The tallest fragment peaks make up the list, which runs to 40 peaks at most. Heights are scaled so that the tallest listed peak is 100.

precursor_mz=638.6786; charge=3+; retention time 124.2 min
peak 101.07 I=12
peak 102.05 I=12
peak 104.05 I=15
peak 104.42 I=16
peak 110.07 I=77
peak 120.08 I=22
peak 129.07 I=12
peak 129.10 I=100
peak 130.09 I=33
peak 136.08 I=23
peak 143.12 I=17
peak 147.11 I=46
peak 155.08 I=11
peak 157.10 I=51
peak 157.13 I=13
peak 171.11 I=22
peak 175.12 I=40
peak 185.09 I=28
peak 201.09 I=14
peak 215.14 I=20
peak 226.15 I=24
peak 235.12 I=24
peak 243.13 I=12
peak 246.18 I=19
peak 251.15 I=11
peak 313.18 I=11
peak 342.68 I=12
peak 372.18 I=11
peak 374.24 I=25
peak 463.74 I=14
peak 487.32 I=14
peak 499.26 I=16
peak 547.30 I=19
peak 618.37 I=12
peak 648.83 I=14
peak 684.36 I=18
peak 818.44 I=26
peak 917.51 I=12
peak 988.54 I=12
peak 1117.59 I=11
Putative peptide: SPKPHHLEAVAEMIGAVK
Posterior probability: 0.99
Mods: none
Formula: C85H140N24O24S
Calculated monoisotopic mass: 1913.0193 Da
Error: -2.8 ppm
Source protein: Biotin synthase (bioB, Q7WMQ3)
Residues: 117-134
Precursor neutral mass: 1913.014 Da
Peak annotations:
peak 101.07 I=12 "int(GA-CO)"
peak 102.05 I=12 "imm. E"
peak 104.05 I=15 "imm. M"
peak 104.42 I=16 "n/a"
peak 110.07 I=77 "imm. H"
peak 120.08 I=22 "n/a"
peak 129.07 I=12 "int(GA)"
peak 129.10 I=100 "y1-H2O+"
peak 130.09 I=33 "y1-NH3+"
peak 136.08 I=23 "n/a"
peak 143.12 I=17 "int(AV-CO)"
peak 147.11 I=46 "y1+"
peak 155.08 I=11 "n/a"
peak 157.10 I=51 "b3++"
peak 157.13 I=13 "n/a"
peak 171.11 I=22 "int(AV)"
peak 175.12 I=40 "n/a"
peak 185.09 I=28 "b2+"
peak 201.09 I=14 "int(EA)"
peak 215.14 I=20 "int(LE-CO)"
peak 226.15 I=24 "int(PK)"
peak 235.12 I=24 "int(PH)"
peak 243.13 I=12 "int(LE)"
peak 246.18 I=19 "y2+"
peak 251.15 I=11 "int(HL)"
peak 313.18 I=11 "b3+"
peak 342.68 I=12 "b6++"
peak 372.18 I=11 "int(PHH)"
peak 374.24 I=25 "y4+"
peak 463.74 I=14 "b8++"
peak 487.32 I=14 "y5+"
peak 499.26 I=16 "b9++"
peak 547.30 I=19 "b5+"
peak 618.37 I=12 "y6+"
peak 648.83 I=14 "b12++"
peak 684.36 I=18 "b6+"
peak 818.44 I=26 "y8+"
peak 917.51 I=12 "y9+"
peak 988.54 I=12 "y10+"
peak 1117.59 I=11 "y11+"

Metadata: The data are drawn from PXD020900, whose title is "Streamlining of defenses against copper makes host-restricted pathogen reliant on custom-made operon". Species: Bordetella bronchiseptica. Experimental condition: material: cells; medium: Stainer-Scholte medium. The digesting enzyme was trypsin. The experiment used Q Exactive as its mass spectrometer.